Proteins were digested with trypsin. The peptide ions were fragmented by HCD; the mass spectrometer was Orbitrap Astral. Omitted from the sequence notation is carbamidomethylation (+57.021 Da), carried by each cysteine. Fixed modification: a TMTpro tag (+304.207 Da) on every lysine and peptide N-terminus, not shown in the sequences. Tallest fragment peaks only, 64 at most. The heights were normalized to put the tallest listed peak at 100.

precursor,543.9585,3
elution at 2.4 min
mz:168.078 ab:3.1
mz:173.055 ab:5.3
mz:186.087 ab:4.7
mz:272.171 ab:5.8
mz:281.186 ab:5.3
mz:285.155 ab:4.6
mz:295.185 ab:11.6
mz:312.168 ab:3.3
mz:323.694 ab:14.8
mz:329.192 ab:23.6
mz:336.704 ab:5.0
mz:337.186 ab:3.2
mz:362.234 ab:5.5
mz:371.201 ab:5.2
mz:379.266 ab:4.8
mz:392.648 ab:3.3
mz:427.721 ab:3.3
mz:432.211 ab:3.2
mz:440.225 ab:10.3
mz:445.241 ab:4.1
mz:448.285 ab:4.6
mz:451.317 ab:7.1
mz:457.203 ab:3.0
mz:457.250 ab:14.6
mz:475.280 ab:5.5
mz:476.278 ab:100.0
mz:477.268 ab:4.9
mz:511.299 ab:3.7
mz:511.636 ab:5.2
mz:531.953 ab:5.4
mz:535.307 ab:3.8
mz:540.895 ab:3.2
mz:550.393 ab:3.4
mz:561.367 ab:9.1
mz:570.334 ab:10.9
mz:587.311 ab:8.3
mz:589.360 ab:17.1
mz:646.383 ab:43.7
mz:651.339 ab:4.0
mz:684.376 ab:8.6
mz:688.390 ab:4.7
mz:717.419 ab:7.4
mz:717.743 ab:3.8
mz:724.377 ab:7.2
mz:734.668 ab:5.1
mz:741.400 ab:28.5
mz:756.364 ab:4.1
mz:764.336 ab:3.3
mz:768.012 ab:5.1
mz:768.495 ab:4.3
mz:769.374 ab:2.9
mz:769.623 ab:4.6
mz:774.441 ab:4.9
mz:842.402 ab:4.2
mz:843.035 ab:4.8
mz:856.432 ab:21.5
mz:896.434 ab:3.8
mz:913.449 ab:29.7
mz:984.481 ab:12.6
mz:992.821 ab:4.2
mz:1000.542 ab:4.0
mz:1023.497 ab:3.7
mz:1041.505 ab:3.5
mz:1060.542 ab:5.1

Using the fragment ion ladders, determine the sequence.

A precursor at m/z 543.9585 with charge 3+ means a neutral mass of 1628.854 Da.

Stepping through the y ions from the C-terminus, beginning from water plus a proton (19.018):
y2 272.171: +253.153 = a gap that may be P + R (this step gives no order)
y3 329.192: +57.021 = G
y4 457.250: +128.058 = Q
y5 570.334: +113.084 = L/I
y6 684.376: +114.042 = N
y7 741.400: +57.024 = G
y8 856.432: +115.032 = possibly D
y9 913.449: +57.017 = G
y10 984.481: +71.032 = A
y11 1041.505: +57.024 = G
How far from the last y ion to MH+? 588.36 = a gap that may be Q + R, after taking off the terminal +304.21 (this step gives no order)

From a start of one proton (1.007), the b ions read from the N-terminal end:
b1 362.234: +361.227 = G with the terminal +304.21
b2 476.278: +114.044 = N
b3 589.360: +113.082 = L/I
b4 646.383: +57.023 = G
b5 717.419: +71.036 = A
b6 774.441: +57.022 = G
b? 1060.542: +286.101 = a gap that this step does not resolve

Result: GNLGAG[gap 115.032]GNLQG[gap 253.153], incomplete where a mass is shown. Read L as L or I.

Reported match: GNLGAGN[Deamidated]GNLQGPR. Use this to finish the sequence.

Gap 115.032 -> N[Deamidated] (115.027)
Gap 253.153 -> PR (253.154)
Whole peptide: calculated 1628.856 Da, measured 1628.854.

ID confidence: near certain
Fragment assignments:
| m/z | ion |
|---|---|
| 272.17 | y2 |
| 329.19 | y3 |
| 457.25 | y4 |
| 570.33 | y5 |
| 684.38 | y6 |
| 741.40 | y7 |
| 371.20 | y7(2+) |
| 856.43 | y8 |
| 913.45 | y9 |
| 984.48 | y10 |
| 1041.51 | y11 |
| 362.23 | b1 |
| 476.28 | b2 |
| 589.36 | b3 |
| 646.38 | b4 |
| 717.42 | b5 |
| 774.44 | b6 |
| 1060.54 | b9 |
| 312.17 | y3-NH3 |
| 440.23 | y4-NH3 |
| 724.38 | y7-NH3 |
| 448.29 | a2 |
| 561.37 | a3 |
| 173.06 | int. GN[Deamidated] |
| 186.09 | int. QG |
| 285.16 | int. NLG |